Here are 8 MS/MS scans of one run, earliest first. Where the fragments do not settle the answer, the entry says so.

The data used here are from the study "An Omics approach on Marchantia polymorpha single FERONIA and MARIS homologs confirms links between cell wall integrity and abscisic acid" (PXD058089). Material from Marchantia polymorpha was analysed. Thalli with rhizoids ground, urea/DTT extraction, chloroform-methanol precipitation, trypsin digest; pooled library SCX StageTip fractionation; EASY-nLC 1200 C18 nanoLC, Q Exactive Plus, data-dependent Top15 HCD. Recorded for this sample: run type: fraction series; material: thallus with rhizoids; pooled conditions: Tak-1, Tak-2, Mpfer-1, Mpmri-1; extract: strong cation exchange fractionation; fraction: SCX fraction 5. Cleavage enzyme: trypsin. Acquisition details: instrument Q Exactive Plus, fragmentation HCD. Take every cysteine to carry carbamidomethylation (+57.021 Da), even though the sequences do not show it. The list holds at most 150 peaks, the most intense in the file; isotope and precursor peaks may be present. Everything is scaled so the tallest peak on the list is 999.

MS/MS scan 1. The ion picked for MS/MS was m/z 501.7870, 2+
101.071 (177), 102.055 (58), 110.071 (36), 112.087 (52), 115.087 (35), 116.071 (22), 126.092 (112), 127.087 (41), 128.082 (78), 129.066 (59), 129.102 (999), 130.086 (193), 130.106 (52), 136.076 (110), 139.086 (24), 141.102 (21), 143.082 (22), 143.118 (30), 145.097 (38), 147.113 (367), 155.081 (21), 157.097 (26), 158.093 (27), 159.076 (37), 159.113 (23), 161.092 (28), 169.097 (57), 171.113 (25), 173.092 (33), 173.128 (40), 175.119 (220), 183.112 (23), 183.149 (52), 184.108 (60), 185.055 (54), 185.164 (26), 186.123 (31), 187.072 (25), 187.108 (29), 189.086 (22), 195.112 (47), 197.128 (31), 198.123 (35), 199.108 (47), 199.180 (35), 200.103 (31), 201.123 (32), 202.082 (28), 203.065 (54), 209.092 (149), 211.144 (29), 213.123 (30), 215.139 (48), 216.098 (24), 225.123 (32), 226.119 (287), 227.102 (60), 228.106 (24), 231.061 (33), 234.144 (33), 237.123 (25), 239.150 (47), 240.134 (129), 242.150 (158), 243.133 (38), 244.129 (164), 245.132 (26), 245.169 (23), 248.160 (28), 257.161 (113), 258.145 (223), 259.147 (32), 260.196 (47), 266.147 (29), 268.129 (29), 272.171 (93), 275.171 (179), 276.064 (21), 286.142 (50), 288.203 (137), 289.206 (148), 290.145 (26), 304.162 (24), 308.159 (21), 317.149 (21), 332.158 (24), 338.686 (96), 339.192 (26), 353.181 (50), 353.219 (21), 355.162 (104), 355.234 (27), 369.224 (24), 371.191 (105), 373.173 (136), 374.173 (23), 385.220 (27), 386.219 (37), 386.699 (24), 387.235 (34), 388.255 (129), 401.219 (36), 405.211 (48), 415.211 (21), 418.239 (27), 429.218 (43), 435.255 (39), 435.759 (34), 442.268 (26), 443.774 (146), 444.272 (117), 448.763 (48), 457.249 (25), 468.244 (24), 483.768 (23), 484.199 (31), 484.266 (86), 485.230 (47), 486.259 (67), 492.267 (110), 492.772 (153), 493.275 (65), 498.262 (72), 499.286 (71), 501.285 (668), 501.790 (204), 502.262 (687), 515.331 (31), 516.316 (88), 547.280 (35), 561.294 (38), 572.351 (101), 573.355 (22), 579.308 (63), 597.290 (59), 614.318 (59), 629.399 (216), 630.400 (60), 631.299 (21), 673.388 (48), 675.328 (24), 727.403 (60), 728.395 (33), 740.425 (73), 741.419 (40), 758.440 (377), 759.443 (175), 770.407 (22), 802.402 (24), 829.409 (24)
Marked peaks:
y1 +K: 147.113
y2 +Q: 275.171
y3 +I: 388.255
y4 +Q: 516.316
y5 +L: 629.399
y6 +E: 758.440
y7(2+) +K: 443.774
b2 +DK: 244.129
b3 +E: 373.173
b4 +L: 486.259
b5 +Q: 614.318
b6 +I: 727.403
y1-H2O: 129.102
y1-NH3: 130.086
y2-H2O: 257.161
y2-NH3: 258.145
y4-NH3: 499.286
y6-H2O: 740.425
y6-NH3: 741.419
y7-NH3(2+): 435.255
b2-H2O: 226.119
b2-NH3: 227.102
b3-H2O: 355.162
b4-H2O: 468.244
b5-NH3: 597.290
parent-NH3(2+): 492.772
parent(2+): 501.285
int(ELQ-H2O): 353.181
int(LQI): 355.234
int(ELQ): 371.191
Imm-Q: 101.071
Imm-E: 102.055
y1-H2O 13C: 130.106
b2 13C: 245.132
y2-NH3 13C: 259.147
b3 13C: 374.173
y7-NH3(2+) 13C: 435.759
y7(2+) 13C: 444.272
parent-NH3(2+) 13C: 493.275
parent(2+) 13C: 501.790
y5 13C: 630.400
y6 13C: 759.443
Peptide call: DKELQIQK picked at isotope +1
Confidence in the match: very high, 99%
Next best: n/a

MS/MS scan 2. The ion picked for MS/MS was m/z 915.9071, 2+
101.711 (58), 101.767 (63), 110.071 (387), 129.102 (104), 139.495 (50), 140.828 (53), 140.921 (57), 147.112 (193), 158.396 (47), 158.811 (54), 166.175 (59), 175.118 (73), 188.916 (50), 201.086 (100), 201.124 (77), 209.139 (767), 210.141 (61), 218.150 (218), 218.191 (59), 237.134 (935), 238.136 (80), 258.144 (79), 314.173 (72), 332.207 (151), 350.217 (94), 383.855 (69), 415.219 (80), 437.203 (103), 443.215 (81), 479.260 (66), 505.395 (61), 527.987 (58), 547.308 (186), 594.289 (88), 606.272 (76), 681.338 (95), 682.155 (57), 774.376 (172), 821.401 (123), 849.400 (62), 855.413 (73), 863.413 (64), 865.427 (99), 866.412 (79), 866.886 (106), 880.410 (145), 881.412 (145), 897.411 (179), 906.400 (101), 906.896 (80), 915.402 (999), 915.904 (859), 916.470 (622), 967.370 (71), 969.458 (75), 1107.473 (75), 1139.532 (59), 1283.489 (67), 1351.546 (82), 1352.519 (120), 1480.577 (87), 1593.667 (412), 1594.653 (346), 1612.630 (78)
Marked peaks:
y1 +K: 147.112
y2 +A: 218.150
y5 +SLE: 547.308
y8 +NSD: 863.413
y10 +DE: 1107.473
y12 +DE: 1351.546
y13 +E: 1480.577
y14 +L: 1593.667
b2 +HV: 237.134
b3 +L: 350.217
b4 +E: 479.260
b5 +D: 594.289
b11: 1283.489
b14 +SLE: 1612.630
y1-H2O: 129.102
y2-NH3: 201.124
b3-H2O: 332.207
b12-H2O: 1352.519
a2: 209.139
parent-H2O(2+): 906.400
parent(2+): 915.402
int(EA): 201.086
Imm-H: 110.071
a2 13C: 210.141
b2 13C: 238.136
parent-H2O(2+) 13C: 906.896
parent(2+) 13C: 915.904
Peptide call: HVLEDEDENSDSLEAK picked at isotope +1
Confidence in the match: very high, 99%
Next best: n/a

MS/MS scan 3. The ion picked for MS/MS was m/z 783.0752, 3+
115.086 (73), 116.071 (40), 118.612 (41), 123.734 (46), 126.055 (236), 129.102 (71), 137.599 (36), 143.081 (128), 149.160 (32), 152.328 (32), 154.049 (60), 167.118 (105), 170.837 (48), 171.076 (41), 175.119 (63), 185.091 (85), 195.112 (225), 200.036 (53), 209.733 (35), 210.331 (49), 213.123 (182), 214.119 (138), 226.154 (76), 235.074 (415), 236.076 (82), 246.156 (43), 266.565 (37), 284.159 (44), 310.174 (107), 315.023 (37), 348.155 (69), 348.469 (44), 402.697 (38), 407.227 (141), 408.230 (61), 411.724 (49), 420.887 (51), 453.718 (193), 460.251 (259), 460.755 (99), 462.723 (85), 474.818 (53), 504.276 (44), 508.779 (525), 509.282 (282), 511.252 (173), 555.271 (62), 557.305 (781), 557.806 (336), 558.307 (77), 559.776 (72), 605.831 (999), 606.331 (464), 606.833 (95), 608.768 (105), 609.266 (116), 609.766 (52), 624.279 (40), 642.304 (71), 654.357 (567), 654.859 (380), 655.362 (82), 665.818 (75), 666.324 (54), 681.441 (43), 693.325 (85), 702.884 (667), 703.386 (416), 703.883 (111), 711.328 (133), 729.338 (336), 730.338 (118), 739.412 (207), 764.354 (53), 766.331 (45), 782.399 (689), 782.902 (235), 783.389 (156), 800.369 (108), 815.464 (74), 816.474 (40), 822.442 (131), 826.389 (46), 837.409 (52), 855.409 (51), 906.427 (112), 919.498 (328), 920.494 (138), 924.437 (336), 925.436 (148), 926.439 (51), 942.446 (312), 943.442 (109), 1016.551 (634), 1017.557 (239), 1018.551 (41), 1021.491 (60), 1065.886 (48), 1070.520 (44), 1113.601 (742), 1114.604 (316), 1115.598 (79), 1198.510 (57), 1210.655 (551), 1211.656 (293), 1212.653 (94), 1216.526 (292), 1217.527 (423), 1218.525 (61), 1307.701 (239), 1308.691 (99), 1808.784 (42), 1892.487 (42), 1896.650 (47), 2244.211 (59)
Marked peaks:
y1 +R: 175.119
y8: 822.442
y8(2+): 411.724
y9 +P: 919.498
y9(2+): 460.251
y10 +P: 1016.551
y10(2+): 508.779
y11 +P: 1113.601
y11(2+): 557.305
y12 +P: 1210.655
y12(2+): 605.831
y13 +P: 1307.701
y13(2+): 654.357
y14(2+) +P: 702.884
b2 +AA: 143.081
b3 +A: 214.119
b9: 855.409
b10 +S: 942.446
b9-H2O: 837.409
b10-H2O: 924.437
b10-H2O(2+): 462.723
b11-H2O: 1021.491
b11-H2O(2+): 511.252
b12-H2O(2+): 559.776
a2: 115.086
int(PP-CO): 167.118
int(SP): 185.091
int(PP): 195.112
int(PK): 226.154
int(PKEEAS): 642.304
y9(2+) 13C: 460.755
y10(2+) 13C: 509.282
y11(2+) 13C: 557.806
y11(2+) 13C2: 558.307
y12(2+) 13C: 606.331
y12(2+) 13C2: 606.833
y13(2+) 13C: 654.859
y13(2+) 13C2: 655.362
y14(2+) 13C: 703.386
y14(2+) 13C2: 703.883
y9 13C: 920.494
b10-H2O 13C: 925.436
b10-H2O 13C2: 926.439
b10 13C: 943.442
y10 13C: 1017.557
y11 13C: 1114.604
y12 13C: 1211.656
y12 13C2: 1212.653
Peptide call: AAAPKEEASSPPPPPPPSPTPAPR picked at isotope +1
Confidence in the match: high, 90%
Next best: n/a

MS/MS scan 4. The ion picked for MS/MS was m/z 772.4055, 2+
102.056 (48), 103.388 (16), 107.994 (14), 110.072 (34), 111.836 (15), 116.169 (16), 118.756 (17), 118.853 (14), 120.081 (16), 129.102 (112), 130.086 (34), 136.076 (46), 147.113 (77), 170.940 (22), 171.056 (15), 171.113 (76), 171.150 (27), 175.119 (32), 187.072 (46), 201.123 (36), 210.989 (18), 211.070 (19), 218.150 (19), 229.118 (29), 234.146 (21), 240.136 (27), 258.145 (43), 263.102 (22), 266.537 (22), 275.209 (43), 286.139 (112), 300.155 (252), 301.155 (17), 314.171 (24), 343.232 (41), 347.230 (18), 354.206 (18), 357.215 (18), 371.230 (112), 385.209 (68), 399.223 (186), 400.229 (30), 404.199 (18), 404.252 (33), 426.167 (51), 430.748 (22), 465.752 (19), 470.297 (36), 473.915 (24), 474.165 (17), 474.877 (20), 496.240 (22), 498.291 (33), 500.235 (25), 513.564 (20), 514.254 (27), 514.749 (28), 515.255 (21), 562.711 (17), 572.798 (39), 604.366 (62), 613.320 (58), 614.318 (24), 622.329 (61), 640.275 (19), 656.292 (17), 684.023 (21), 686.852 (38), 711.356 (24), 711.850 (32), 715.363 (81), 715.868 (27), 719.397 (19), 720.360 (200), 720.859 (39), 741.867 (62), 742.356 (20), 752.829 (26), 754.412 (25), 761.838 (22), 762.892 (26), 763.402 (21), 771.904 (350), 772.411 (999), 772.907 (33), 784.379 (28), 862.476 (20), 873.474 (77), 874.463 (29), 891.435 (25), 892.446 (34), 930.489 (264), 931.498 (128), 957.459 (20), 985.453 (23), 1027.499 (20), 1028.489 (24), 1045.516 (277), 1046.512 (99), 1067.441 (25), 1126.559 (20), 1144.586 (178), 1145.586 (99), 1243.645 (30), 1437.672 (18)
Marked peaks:
y1 +K: 147.113
y2 +K: 275.209
y3 +E: 404.252
y5 +SL: 604.366
y6 +D: 719.397
y8 +PG: 873.474
y9 +G: 930.489
y9(2+): 465.752
y10 +D: 1045.516
y11 +V: 1144.586
y11(2+): 572.798
y12 +V: 1243.645
y12(2+): 622.329
y13(2+) +E: 686.852
y14(2+) +G: 715.363
b2 +IG: 171.113
b3 +E: 300.155
b4 +V: 399.223
b5 +V: 498.291
b6 +D: 613.320
y1-H2O: 129.102
y1-NH3: 130.086
y10-H2O: 1027.499
y10-NH3: 1028.489
y10-H2O(2+): 514.254
y10-NH3(2+): 514.749
a4: 371.230
a5: 470.297
parent-H2O(2+): 762.892
parent(2+): 771.904
int(GE): 187.072
int(SL): 201.123
int(EV): 229.118
int(EK-H2O): 240.136
int(EK): 258.145
int(GEV): 286.139
int(VVD): 314.171
int(GEVV): 385.209
Imm-E: 102.056
b3 13C: 301.155
b4 13C: 400.229
y10-NH3(2+) 13C: 515.255
b6 13C: 614.318
y14(2+) 13C: 715.868
parent(2+) 13C: 772.411
parent(2+) 13C2: 772.907
y9 13C: 931.498
y10 13C: 1046.512
y11 13C: 1145.586
Peptide call: IGEVVDGPGDSLEKK picked at isotope +1
Confidence in the match: very high, 99%
Next best: n/a

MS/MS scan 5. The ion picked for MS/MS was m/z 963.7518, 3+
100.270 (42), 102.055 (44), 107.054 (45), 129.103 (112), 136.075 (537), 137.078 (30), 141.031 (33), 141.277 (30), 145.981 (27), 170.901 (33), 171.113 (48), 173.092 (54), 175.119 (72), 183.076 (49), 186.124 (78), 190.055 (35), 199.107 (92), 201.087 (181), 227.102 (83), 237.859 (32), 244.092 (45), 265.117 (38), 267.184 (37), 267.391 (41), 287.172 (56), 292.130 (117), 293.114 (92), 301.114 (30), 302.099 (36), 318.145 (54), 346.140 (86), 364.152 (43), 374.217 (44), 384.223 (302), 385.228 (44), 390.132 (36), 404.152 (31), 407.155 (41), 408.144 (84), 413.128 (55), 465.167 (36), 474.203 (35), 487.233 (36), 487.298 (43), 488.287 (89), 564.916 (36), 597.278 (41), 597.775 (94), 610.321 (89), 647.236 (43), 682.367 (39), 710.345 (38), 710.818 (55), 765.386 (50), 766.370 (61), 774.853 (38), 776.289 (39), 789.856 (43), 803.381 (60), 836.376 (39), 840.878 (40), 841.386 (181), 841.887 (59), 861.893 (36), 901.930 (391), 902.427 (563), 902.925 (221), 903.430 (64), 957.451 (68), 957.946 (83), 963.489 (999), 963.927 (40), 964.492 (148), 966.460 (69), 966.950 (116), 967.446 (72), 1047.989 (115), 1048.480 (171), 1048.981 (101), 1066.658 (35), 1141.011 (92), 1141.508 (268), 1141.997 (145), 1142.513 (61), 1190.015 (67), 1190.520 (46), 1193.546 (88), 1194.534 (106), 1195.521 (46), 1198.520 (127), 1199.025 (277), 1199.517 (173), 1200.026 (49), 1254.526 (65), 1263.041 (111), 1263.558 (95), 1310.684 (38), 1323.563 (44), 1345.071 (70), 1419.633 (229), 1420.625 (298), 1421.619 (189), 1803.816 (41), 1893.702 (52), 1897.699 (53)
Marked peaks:
y1 +R: 175.119
y4 +LAQ[Deamidated]: 488.287
y6 +YD: 766.370
y10: 1194.534
y10(2+): 597.775
y11 +E: 1323.563
y12 +P: 1420.625
y12(2+): 710.818
y13(2+) +K: 774.853
y14(2+) +G: 803.381
y16 +PT: 1803.816
y16(2+): 902.427
y17(2+) +E: 966.950
y18(2+) +Y: 1048.480
y20(2+) +GE: 1141.508
y21(2+) +D: 1199.025
y22(2+) +Q: 1263.041
b2 +EA: 201.087
b3 +Y: 364.152
y21-H2O(2+): 1190.015
y22-NH3(2+): 1254.526
b2-H2O: 183.076
b3-H2O: 346.140
b4-H2O: 474.203
b6-NH3: 647.236
b7-NH3: 776.289
a1: 102.055
a2: 173.092
int(PT-CO): 171.113
int(GK): 186.124
int(PT): 199.107
int(EP): 227.102
int(QD): 244.092
int(EY-CO): 265.117
int(TGK): 287.172
int(YQ): 292.130
int(EY): 293.114
int(QDG): 301.114
int(DGE): 302.099
int(PTGK): 384.223
int(YQD): 407.155
int(PTGKPE): 610.321
Imm-Y: 136.075
Imm-Y 13C: 137.078
int(PTGK) 13C: 385.228
y16(2+) 13C: 902.925
y16(2+) 13C2: 903.430
y17(2+) 13C: 967.446
y18(2+) 13C: 1048.981
y21-H2O(2+) 13C: 1190.520
y21(2+) 13C: 1199.517
y21(2+) 13C2: 1200.026
y12 13C: 1421.619
Peptide call: EAYQDGEYEPTGKPEPESDYDLAQ[Deamidated]R picked at isotope +1
Confidence in the match: high, 90%
Next best: n/a

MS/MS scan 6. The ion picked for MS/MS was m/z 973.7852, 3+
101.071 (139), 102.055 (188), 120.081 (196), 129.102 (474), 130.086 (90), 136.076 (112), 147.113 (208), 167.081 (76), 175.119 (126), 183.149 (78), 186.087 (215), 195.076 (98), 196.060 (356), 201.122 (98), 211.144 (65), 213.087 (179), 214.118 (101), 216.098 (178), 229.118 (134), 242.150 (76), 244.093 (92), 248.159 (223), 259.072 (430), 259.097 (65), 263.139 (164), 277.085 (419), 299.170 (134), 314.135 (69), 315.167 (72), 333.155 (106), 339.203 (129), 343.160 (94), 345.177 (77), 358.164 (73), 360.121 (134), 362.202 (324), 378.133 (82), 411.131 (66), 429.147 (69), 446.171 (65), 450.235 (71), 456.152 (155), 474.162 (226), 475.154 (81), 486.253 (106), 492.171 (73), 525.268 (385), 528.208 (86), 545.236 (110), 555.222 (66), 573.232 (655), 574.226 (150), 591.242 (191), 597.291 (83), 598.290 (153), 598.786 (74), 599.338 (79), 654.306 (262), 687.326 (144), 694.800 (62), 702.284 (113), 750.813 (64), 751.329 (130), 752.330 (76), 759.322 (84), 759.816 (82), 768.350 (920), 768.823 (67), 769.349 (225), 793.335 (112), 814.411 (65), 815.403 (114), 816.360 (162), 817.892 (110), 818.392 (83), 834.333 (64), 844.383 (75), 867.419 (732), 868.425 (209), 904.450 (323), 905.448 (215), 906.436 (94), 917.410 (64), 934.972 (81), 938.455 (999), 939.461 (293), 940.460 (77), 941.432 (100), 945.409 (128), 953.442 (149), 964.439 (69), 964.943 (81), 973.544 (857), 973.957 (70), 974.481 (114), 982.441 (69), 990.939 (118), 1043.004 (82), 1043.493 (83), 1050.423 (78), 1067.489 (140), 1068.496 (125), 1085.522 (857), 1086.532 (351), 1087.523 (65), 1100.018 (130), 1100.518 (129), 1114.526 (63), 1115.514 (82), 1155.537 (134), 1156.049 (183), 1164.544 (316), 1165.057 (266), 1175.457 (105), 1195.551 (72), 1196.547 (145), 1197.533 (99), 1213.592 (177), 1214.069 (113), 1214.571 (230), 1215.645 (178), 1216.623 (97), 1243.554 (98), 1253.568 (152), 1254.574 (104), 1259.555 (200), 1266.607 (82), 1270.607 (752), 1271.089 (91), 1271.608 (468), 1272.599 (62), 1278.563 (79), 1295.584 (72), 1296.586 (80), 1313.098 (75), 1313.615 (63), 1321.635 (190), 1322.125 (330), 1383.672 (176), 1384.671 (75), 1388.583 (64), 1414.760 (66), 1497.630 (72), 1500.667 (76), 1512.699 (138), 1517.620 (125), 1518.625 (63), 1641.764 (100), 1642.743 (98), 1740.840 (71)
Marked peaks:
y1 +K: 147.113
y2 +T: 248.159
y3 +N: 362.202
y4 +Y: 525.268
y4(2+): 263.139
y5 +E: 654.306
y6 +N: 768.350
y7 +V: 867.419
y8 +A: 938.455
y9 +F: 1085.522
y10 +Q: 1213.592
y11 +G: 1270.607
y12 +L: 1383.672
y13 +E: 1512.699
y14 +E: 1641.764
y15 +V: 1740.840
y16(2+) +K: 934.972
y18(2+) +SE: 1043.004
y19(2+) +N: 1100.018
y20(2+) +E: 1164.544
y21(2+) +V: 1214.069
y22(2+) +N: 1271.089
y23(2+) +T: 1321.635
b2 +EM[Oxidation]: 277.085
b3 +T: 378.133
b4 +N: 492.171
b5 +V: 591.242
b7 +EN: 834.333
b16(2+): 917.410
b17(2+) +F: 990.939
b21(2+): 1197.533
y1-H2O: 129.102
y1-NH3: 130.086
y3-NH3: 345.177
y6-NH3: 751.329
y10-H2O: 1195.551
y10-NH3: 1196.547
y10-H2O(2+): 598.290
y11-NH3: 1253.568
y20-H2O(2+): 1155.537
y23-NH3(2+): 1313.098
b2-CH4SO: 213.087
b2-H2O: 259.072
b3-CH4SO: 314.135
b3-H2O: 360.121
b4-H2O: 474.162
b4-NH3: 475.154
b5-H2O: 573.232
b5-NH3: 574.226
b6-H2O: 702.284
b11-H2O: 1259.555
b12-H2O: 1388.583
b12-H2O(2+): 694.800
b13-H2O: 1517.620
b13-H2O(2+): 759.322
b14-NH3(2+): 816.360
b15-H2O(2+): 844.383
b19-NH3(2+): 1067.489
a1: 102.055
int(GQ): 186.087
int(VE-CO): 201.122
int(NV): 214.118
int(TN): 216.098
int(VE): 229.118
int(EN): 244.093
int(LGQ): 299.170
int(TNV): 315.167
int(GQF): 333.155
int(NVE): 343.160
int(EKVE): 486.253
Imm-Q: 101.071
Imm-F: 120.081
Imm-Y: 136.076
y10-H2O(2+) 13C: 598.786
y6-NH3 13C: 752.330
y6 13C: 769.349
y7 13C: 868.425
y8 13C: 939.461
y8 13C2: 940.460
y9 13C: 1086.532
y19(2+) 13C: 1100.518
y20-H2O(2+) 13C: 1156.049
y21(2+) 13C: 1214.571
y11-NH3 13C: 1254.574
y11 13C: 1271.608
y12 13C: 1384.671
b13-H2O 13C: 1518.625
Peptide call: EM[Oxidation]TNVENSEKVEELGQFAVNEYNTK picked at isotope +1
Confidence in the match: very high, 99%
Next best: n/a

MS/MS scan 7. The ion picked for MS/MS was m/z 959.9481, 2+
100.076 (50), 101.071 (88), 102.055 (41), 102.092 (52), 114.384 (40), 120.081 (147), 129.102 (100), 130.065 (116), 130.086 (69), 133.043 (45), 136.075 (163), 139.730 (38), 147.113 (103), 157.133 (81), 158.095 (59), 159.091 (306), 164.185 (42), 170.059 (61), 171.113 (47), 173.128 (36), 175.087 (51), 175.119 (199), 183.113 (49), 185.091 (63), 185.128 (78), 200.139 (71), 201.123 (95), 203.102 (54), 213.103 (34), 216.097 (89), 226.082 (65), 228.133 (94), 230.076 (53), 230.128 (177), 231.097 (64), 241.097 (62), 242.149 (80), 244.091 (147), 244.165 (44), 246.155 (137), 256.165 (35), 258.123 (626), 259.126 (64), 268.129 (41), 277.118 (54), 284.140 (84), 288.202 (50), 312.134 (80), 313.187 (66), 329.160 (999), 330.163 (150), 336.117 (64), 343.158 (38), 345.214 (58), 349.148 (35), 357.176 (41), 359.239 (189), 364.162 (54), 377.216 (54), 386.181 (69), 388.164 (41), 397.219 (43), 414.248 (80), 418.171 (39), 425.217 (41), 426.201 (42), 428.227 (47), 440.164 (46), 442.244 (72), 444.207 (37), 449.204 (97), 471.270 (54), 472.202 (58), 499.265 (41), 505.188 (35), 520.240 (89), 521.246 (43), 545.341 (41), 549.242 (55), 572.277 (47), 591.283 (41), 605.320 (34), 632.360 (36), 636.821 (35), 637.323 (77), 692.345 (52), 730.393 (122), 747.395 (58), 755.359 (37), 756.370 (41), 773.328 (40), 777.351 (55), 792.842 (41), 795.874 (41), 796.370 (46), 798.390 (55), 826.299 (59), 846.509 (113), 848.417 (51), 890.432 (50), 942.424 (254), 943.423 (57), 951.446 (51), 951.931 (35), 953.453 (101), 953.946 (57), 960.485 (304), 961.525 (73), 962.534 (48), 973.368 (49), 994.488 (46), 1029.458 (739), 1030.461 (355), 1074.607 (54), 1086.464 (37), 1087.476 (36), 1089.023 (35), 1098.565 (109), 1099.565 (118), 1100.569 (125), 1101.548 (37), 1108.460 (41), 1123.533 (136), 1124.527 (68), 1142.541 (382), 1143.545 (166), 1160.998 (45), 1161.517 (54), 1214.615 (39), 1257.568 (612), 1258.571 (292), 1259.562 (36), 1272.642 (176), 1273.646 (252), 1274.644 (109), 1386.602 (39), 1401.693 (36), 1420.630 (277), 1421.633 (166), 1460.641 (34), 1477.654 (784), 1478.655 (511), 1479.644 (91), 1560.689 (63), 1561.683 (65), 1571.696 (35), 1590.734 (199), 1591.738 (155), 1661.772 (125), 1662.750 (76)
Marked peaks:
y1 +R: 175.119
y2 +A: 246.155
y3 +I: 359.239
y8: 942.424
y9 +S: 1029.458
y10 +I: 1142.541
y11 +D: 1257.568
y12 +Y: 1420.630
y13 +G: 1477.654
y14 +L: 1590.734
y14(2+): 795.874
y15 +A: 1661.772
b2 +WA: 258.123
b3 +A: 329.160
b4 +L: 442.244
b5 +G: 499.265
b7 +YD: 777.351
b8 +I: 890.432
a2: 230.128
a4: 414.248
a5: 471.270
int(AL-CO): 157.133
int(LG): 171.113
int(IS-CO): 173.128
int(IS-H2O): 183.113
int(AL): 185.128
int(IS): 201.123
int(DQ-CO): 216.097
int(ALG): 242.149
int(DQ): 244.091
int(AAL): 256.165
int(AALG): 313.187
int(GYD): 336.117
int(QDI): 357.176
int(LGYD): 449.204
Imm-Q: 101.071
Imm-Y: 136.075
Imm-W: 159.091
b2 13C: 259.126
b3 13C: 330.163
y14(2+) 13C: 796.370
y8 13C: 943.423
y9 13C: 1030.461
y10 13C: 1143.545
y11 13C: 1258.571
y12 13C: 1421.633
y13 13C: 1478.655
y14 13C: 1591.738
Peptide call: WAALGYDISD[Dehydrated]DQQDIAR
Confidence in the match: low, 45%
Next best: WAALGYDISDD[Dehydrated]QQDIAR [low, 45%]; other [very low, 10%]

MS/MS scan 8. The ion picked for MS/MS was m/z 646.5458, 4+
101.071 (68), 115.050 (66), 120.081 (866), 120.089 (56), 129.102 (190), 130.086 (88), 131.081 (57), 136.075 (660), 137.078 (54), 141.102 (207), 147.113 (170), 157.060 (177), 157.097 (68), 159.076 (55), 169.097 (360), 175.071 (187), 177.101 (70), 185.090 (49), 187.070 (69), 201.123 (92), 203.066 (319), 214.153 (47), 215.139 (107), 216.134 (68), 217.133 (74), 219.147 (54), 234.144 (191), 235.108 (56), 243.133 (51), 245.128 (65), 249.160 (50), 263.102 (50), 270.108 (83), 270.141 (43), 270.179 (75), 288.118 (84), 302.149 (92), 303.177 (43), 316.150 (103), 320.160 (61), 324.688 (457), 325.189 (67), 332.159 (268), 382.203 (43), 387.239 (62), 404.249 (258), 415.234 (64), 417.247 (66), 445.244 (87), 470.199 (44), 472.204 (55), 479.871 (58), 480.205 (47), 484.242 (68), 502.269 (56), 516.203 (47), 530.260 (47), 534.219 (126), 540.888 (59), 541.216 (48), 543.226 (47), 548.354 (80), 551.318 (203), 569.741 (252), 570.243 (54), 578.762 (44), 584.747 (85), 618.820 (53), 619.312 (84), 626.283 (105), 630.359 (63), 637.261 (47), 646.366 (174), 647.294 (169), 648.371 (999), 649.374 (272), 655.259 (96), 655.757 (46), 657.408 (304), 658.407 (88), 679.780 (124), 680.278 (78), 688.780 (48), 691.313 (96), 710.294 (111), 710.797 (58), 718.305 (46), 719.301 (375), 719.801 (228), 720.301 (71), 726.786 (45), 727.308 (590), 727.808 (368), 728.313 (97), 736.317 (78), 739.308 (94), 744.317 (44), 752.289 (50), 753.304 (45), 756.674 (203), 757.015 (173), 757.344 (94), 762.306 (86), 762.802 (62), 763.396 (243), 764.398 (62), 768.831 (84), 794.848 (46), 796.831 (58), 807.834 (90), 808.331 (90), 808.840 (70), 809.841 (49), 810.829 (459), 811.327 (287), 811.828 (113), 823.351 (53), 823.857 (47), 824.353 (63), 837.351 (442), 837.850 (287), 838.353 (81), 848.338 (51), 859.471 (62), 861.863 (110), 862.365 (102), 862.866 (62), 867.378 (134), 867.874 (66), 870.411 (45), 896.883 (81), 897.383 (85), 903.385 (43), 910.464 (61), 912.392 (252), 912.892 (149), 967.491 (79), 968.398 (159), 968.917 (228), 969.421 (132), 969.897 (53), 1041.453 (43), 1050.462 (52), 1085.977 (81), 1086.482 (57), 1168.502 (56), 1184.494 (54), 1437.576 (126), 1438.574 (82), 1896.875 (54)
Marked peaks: -
Peptide call: unidentified